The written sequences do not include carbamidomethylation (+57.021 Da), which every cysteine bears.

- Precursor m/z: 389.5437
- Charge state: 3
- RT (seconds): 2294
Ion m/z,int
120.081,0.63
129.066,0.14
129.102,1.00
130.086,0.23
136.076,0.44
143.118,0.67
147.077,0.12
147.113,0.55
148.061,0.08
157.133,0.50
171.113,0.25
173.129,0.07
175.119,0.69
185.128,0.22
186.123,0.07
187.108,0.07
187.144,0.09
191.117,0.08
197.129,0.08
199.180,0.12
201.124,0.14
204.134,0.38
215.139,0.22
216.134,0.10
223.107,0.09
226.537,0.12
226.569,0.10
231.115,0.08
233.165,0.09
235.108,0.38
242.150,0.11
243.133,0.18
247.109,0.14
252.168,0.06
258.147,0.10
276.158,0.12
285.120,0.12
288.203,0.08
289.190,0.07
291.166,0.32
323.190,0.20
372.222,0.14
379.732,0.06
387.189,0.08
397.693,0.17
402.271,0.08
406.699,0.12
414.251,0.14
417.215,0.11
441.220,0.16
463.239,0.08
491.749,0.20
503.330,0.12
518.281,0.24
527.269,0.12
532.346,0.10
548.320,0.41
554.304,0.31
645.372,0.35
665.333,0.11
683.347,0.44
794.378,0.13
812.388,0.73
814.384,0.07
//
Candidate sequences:
- LAGLEEIRHE (99%)
Elemental formula: C50H83N15O17
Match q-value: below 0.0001
Neutral mass: 1165.609 Da
Cleavage: one end was not made by the enzyme
Labelled peaks: 812.388 y6 | 157.133 a2 | 683.347 y5 | 554.304 y4 | 185.128 b2 | 491.749 y8++ | 397.693 y6-H2O++ | 441.220 y3 | 794.378 y6-H2O | 406.699 y6++ | 285.120 y2 | 527.269 y9++ | 665.333 y5-H2O | 242.150 b3 | 463.239 y7++ | 148.061 y1

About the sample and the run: Derived from Fervidobacterium pennivorans DSM 9078. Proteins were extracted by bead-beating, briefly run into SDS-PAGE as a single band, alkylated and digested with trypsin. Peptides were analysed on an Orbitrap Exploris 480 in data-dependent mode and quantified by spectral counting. Conditions of this sample: strain: DSM 9078; genome: CP003260. The peptides come from proteins digested with trypsin. Measurements were performed with Orbitrap Exploris 480 as the instrument.